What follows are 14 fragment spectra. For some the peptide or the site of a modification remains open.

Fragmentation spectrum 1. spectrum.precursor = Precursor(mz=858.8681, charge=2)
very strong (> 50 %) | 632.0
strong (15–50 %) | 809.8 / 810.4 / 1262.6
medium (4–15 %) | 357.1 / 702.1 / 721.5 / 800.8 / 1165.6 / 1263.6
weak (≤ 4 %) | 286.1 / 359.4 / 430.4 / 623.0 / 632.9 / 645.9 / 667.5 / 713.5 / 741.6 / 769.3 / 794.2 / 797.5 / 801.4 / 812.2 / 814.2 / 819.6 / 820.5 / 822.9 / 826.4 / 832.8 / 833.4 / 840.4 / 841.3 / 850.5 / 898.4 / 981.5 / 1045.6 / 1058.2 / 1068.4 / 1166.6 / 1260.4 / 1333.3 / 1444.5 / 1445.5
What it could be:
* S(ph)ESAPPSMEGSFAALR	tentative
* SES(ph)APPSMEGSFAALR	doubtful
These differ only in where the modification sits.
Precursor neutral mass: 1715.722 Da
Ion assignments for the leading candidate: b(3)-98 (286.1); b(4)-98 (357.1); y(3) (359.4); y(12)-18^2 (623.0); y(12)^2 (632.0); y(14)-18^2 (702.1); y(7) (721.5); b(8)-98 (769.3); parent-98^2 (809.8); b(9)-98 (898.4); y(9) (981.5); y(11) (1165.6); y(11) 13C (1166.6); y(12) (1262.6); y(12) 13C (1263.6)

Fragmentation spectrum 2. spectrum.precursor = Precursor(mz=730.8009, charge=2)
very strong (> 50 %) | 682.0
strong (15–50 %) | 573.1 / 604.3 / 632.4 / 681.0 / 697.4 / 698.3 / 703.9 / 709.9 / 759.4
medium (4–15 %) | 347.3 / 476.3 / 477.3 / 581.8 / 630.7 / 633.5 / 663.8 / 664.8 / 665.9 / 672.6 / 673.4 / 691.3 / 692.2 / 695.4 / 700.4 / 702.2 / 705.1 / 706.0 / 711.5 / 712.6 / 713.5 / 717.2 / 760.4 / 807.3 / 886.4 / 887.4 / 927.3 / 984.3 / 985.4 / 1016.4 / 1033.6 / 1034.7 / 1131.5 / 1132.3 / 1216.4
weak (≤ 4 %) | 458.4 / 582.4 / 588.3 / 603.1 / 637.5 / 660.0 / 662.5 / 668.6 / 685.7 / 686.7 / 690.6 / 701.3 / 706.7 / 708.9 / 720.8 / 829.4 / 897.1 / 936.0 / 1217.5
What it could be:
* AEEFGS(ph)GVQEAEK	confident
Modifications: phosphorylation on S6; Theoretical neutral mass: 1459.5868 Da; Precursor neutral mass: 1459.587 Da
Ion assignments: y(3) (347.3); y(4)-18 (458.4); y(4) (476.3); y(11)-98^2 (581.8); b(6)-98 (603.1); y(5) (604.3); y(11)^2 (630.7); parent-98^2 (682.0); y(12)^2 (695.4); b(8)-98 (759.4); y(9)-98 (886.4); y(8) (927.3); y(9) (984.3); b(10)-98 (1016.4); y(10)-98 (1033.6); y(10) (1131.5); b(12)-98 (1216.4); b(12)-98 13C (1217.5)

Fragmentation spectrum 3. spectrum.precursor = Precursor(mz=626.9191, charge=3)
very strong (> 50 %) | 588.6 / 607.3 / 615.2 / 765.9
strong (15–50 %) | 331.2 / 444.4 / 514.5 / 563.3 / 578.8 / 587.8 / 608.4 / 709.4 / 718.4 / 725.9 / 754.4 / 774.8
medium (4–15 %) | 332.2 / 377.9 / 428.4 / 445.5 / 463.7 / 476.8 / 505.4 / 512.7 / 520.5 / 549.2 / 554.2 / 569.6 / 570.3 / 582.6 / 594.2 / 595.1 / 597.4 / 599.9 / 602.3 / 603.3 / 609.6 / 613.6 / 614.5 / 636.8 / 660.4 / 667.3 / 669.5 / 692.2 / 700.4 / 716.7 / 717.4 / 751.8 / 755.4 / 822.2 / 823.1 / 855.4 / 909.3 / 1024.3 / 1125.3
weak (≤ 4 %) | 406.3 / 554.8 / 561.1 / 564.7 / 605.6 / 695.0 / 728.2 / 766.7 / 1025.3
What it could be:
* S(ph)EHADSDSDTFYIPSK	leaning
* SEHADS(ph)DSDTFYIPSK	doubtful
These differ only in where the modification sits.
Precursor neutral mass: 1877.735 Da
Ion assignments for the leading candidate: y(3) (331.2); y(7)^2 (428.4); y(4) (444.4); y(4) 13C (445.5); b(9)-98^2 (463.7); b(9)^2 (512.7); b(10)-98^2 (514.5); b(10)-18^2 (554.2); b(10)^2 (563.3); b(11)-98^2 (587.8); y(5) (607.3); y(5) 13C (608.4); b(11)^2 (636.8); b(12)-98^2 (669.5); b(12)-18^2 (709.4); b(12)^2 (718.4); b(13)-98^2 (725.9); y(6) (754.4); y(6) 13C (755.4); b(13)-18^2 (765.9); b(13)^2 (774.8); b(7) (822.2); y(7) (855.4); b(8) (909.3); b(9) (1024.3); b(9) 13C (1025.3); b(10) (1125.3)

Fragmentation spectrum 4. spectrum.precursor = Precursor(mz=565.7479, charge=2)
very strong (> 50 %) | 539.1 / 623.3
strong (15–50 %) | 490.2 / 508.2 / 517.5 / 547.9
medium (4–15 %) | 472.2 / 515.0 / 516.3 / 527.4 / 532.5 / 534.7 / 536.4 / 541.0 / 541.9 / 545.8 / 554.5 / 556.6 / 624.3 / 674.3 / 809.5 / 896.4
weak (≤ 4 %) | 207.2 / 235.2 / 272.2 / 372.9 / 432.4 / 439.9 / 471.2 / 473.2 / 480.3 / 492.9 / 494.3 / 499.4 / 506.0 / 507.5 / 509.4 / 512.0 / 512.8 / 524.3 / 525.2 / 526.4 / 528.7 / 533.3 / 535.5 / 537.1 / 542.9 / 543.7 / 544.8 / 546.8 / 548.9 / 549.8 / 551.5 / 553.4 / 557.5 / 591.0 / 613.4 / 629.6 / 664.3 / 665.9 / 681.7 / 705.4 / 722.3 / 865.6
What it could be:
* SFSSVPSS(ph)PR	leaning
* SFSSVPS(ph)SPR	doubtful
These differ only in where the modification sits.
Precursor neutral mass: 1129.481 Da
Ion assignments for the leading candidate: b(2) (235.2); y(2) (272.2); a(5) (480.3); b(5)-18 (490.2); b(5) (508.2); b(5) 13C (509.4); y(4) (526.4); parent-18^2 (556.6); y(5) (623.3); b(7)-18 (674.3); y(6) (722.3); y(7) (809.5); y(8) (896.4)

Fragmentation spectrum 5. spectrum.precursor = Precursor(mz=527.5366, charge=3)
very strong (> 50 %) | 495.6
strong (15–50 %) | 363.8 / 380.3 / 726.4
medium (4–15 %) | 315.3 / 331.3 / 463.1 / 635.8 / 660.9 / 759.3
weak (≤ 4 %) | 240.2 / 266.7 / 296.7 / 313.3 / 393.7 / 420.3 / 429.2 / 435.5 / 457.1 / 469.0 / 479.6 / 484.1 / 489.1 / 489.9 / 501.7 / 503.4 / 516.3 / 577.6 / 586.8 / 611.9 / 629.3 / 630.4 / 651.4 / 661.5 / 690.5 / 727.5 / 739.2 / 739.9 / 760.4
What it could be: none found
Precursor neutral mass: 1579.588 Da

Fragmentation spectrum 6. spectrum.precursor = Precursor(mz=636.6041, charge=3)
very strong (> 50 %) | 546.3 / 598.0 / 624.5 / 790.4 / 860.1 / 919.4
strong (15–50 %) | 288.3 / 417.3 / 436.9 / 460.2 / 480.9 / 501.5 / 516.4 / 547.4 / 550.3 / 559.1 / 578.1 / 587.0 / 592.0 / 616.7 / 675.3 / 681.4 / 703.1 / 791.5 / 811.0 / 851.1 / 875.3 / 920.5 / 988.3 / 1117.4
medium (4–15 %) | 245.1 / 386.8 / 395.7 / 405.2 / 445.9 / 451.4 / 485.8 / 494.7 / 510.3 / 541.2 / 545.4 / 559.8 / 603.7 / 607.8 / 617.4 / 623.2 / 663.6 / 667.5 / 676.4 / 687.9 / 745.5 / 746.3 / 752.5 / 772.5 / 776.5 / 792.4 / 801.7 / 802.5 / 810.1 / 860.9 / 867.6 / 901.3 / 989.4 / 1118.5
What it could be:
* S(ph)TSFKDEIEDEEELR via the M+1 peak	fairly confident
Modifications: phosphorylation on S1; Theoretical neutral mass: 1905.7881 Da; Precursor neutral mass: 1906.790 Da (M+1 peak)
Ion assignments: y(2) (288.3); y(6)^2 (395.7); b(4)-98 (405.2); y(3) (417.3); b(8)-98^2 (445.9); y(7)-18^2 (451.4); y(7)^2 (460.2); b(8)-18^2 (485.8); b(8)^2 (494.7); b(9)-98^2 (510.3); y(4) (546.3); y(4) 13C (547.4); b(9)-18^2 (550.3); b(9)^2 (559.1); parent-98^3 (603.7); b(10)-18^2 (607.8); b(10)^2 (616.7); y(5) (675.3); y(5) 13C (676.4); b(11)^2 (681.4); y(11)^2 (703.1); y(12)^2 (776.5); y(6) (790.4); y(6) 13C (791.5); b(7) (875.3); y(7) (919.4); y(7) 13C (920.5); b(8) (988.3); b(8) 13C (989.4); b(9) (1117.4); b(9) 13C (1118.5)

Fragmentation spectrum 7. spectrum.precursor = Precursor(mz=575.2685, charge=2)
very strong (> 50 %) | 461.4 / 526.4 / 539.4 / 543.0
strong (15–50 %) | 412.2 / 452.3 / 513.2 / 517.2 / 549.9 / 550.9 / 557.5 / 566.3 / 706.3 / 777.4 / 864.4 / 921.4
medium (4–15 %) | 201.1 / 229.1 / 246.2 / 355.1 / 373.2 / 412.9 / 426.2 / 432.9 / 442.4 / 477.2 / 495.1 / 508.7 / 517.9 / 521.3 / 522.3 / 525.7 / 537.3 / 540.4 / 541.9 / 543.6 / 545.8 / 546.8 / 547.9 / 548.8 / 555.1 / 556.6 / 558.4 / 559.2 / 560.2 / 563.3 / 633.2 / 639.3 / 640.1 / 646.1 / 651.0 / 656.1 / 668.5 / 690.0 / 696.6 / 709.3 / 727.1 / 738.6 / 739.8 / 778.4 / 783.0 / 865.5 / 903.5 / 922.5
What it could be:
* DLGSAS(ph)PPVAR	fairly confident
Modifications: phosphorylation on S6; Theoretical neutral mass: 1148.5227 Da; Precursor neutral mass: 1148.522 Da
Ion assignments: a(2) (201.1); b(2) (229.1); y(2) (246.2); b(4) (373.2); y(9)-98^2 (412.2); b(5)-18 (426.2); y(8)^2 (432.9); y(4) (442.4); y(9)^2 (461.4); b(6)-98 (513.2); y(10)^2 (517.9); y(5)-18 (521.3); y(5)-17 (522.3); parent-98^2 (526.4); y(5) (539.4); y(5) 13C (540.4); parent-18^2 (566.3); y(6) (706.3); y(7) (777.4); y(7) 13C (778.4); y(8) (864.4); y(8) 13C (865.5); y(9)-18 (903.5); y(9) (921.4); y(9) 13C (922.5)

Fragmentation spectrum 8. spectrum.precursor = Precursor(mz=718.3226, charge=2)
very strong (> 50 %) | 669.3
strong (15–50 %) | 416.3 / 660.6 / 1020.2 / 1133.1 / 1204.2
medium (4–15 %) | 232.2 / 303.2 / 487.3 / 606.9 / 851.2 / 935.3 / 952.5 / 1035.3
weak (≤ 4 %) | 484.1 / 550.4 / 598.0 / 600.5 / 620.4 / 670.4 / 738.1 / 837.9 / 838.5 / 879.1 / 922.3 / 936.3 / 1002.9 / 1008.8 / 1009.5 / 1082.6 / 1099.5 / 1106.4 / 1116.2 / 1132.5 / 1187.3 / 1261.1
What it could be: no reliable match
Precursor neutral mass: 1434.631 Da

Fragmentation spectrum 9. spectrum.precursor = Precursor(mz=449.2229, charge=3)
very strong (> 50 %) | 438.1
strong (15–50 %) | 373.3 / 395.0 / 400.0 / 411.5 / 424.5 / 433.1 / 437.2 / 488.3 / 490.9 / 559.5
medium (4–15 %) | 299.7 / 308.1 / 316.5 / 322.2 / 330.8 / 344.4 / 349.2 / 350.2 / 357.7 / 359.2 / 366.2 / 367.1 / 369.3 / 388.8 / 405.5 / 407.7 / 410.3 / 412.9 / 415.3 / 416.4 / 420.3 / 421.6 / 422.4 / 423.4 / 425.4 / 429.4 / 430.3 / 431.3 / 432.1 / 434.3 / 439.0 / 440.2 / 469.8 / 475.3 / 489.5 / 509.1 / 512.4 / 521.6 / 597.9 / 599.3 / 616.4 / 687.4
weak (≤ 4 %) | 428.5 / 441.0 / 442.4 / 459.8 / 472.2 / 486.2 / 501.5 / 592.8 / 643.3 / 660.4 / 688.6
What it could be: unassigned
Precursor neutral mass: 1344.647 Da

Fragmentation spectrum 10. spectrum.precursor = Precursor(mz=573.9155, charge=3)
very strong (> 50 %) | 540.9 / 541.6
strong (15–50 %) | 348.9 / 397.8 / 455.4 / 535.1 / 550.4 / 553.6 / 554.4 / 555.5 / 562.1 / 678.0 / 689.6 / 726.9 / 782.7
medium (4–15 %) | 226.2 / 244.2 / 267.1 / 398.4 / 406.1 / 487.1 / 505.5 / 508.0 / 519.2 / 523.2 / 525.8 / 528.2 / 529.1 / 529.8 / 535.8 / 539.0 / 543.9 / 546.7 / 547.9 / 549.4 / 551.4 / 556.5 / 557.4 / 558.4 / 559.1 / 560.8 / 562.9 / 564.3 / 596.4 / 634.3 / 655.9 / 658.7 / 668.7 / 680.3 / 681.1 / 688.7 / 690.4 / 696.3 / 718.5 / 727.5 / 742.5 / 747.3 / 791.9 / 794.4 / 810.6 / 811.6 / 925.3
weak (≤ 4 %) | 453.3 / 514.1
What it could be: unknown
Precursor neutral mass: 1718.725 Da

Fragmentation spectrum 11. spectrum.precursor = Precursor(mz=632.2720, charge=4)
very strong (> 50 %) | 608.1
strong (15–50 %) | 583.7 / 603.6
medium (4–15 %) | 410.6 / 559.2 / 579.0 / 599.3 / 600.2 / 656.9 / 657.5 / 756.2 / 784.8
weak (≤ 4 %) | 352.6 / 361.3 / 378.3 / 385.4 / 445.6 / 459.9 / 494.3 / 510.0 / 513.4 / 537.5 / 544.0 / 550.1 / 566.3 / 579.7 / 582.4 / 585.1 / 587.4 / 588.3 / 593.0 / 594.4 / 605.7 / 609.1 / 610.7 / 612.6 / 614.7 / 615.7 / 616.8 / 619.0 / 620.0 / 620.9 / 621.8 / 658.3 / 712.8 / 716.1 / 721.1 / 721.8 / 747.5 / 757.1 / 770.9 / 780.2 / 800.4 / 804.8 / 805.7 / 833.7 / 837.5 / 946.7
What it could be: not identified
Precursor neutral mass: 2525.059 Da

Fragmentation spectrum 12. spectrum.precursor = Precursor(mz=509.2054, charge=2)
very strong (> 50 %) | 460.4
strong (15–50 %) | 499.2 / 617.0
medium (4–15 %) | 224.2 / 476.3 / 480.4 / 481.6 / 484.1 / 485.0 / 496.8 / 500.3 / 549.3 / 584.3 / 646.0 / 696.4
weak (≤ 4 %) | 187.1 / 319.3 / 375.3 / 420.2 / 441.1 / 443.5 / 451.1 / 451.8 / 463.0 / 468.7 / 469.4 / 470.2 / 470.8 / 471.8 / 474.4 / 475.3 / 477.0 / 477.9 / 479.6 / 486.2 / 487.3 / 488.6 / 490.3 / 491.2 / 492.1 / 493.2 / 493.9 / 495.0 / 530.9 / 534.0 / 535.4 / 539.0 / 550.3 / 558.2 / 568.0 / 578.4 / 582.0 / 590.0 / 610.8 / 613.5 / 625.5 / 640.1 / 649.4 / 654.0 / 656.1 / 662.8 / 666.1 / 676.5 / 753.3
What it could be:
* S(ph)PGFETGSR	leaning
Precursor neutral mass: 1016.396 Da
Ion assignments: b(3)-98 (224.2); y(4) (420.2); b(4)-18 (451.1); parent-98^2 (460.4); b(4) (469.4); y(5) (549.3); y(5) 13C (550.3); y(6) (696.4); y(7) (753.3)

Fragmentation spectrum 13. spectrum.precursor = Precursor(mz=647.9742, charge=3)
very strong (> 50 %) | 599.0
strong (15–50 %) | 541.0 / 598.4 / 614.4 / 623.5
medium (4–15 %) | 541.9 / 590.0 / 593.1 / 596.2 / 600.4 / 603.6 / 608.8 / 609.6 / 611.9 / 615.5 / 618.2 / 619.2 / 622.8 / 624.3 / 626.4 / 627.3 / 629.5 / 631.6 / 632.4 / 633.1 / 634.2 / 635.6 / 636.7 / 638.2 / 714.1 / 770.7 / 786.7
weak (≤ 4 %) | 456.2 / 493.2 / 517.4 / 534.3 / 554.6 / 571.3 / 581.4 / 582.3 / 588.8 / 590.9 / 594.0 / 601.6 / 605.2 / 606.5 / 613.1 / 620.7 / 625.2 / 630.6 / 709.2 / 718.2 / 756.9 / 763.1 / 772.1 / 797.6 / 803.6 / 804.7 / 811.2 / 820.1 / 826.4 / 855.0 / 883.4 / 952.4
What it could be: unassigned
Precursor neutral mass: 1940.901 Da

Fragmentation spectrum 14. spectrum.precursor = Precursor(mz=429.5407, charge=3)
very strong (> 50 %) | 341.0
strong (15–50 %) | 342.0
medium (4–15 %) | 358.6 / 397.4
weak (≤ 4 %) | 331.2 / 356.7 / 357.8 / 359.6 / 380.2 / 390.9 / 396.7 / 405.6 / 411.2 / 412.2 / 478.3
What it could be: no reliable match
Precursor neutral mass: 1285.600 Da

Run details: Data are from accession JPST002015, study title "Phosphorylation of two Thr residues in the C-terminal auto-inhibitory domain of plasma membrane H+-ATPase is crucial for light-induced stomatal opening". Species of origin: Arabidopsis thaliana. Enzyme used for proteolysis: trypsin. For these measurements the instrument was LTQ Orbitrap. Fragment tolerance: 0.5 m/z.